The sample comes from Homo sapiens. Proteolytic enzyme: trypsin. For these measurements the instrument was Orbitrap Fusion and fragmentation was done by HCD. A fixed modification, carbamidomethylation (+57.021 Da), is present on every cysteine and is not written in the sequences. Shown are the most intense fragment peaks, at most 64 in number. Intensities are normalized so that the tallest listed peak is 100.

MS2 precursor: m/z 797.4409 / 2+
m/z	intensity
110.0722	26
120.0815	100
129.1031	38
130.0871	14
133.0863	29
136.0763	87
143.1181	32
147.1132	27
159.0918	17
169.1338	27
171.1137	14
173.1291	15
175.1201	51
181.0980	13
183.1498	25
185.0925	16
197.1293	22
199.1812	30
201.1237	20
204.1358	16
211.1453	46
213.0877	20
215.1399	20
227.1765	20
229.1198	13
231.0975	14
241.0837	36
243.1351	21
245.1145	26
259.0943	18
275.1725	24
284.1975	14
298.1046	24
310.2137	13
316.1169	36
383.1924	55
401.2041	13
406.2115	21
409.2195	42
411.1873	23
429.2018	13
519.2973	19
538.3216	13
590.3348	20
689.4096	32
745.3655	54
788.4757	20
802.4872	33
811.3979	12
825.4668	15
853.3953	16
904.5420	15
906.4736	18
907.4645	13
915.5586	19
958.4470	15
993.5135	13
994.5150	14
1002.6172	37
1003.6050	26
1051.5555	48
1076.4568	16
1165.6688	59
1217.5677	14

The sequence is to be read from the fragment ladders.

The neutral mass calculated from the precursor m/z 797.4409 and charge 2+ is 1592.867 Da.

y ladder (C-terminus first), start = water + proton (19.018):
y1 147.1132: +128.0954 = K
y2 204.1358: +57.0226 = G
y3 275.1725: +71.0367 = A
y4 406.2115: +131.0390 = M
y5 519.2973: +113.0858 = L/I
y6 590.3348: +71.0375 = A
y7 689.4096: +99.0748 = V
y8 802.4872: +113.0776 = L/I
y9 915.5586: +113.0714 = L/I
y11 1165.6688: +250.1102 = a gap that may be S + Y (this step gives no order)
The last y ion falls 428.21 short of MH+, which corresponds to a gap, not read here

Beginning at a proton (1.007), read the b ions from the N-terminus:
b2 259.0943: +258.0870 = tentatively E + E
b3 316.1169: +57.0226 = G
b4 429.2018: +113.0849 = L/I

Together the steps give <gap 258.0870>GL<gap 250.1102>LLVALMAGK, with each open stretch written as its mass. Each L may be isoleucine.

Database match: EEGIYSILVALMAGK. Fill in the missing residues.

The gap of 258.0870 is EE, calculated 258.085.
The gap of 250.1102 is YS, calculated 250.095.
Peptide mass: 1592.848 Da (calculated).

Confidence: confident, 99%
Annotation: 147.11 = y1, 204.14 = y2, 275.17 = y3, 406.21 = y4, 519.30 = y5, 590.33 = y6, 689.41 = y7, 802.49 = y8, 915.56 = y9, 1002.62 = y10, 1165.67 = y11, 259.09 = b2, 316.12 = b3, 429.20 = b4, 129.10 = y1-H2O, 130.09 = y1-NH3, 241.08 = b2-H2O, 298.10 = b3-H2O, 411.19 = b4-H2O, 231.10 = a2, 401.20 = a4, 284.20 = internal LVA, 136.08 = imm Y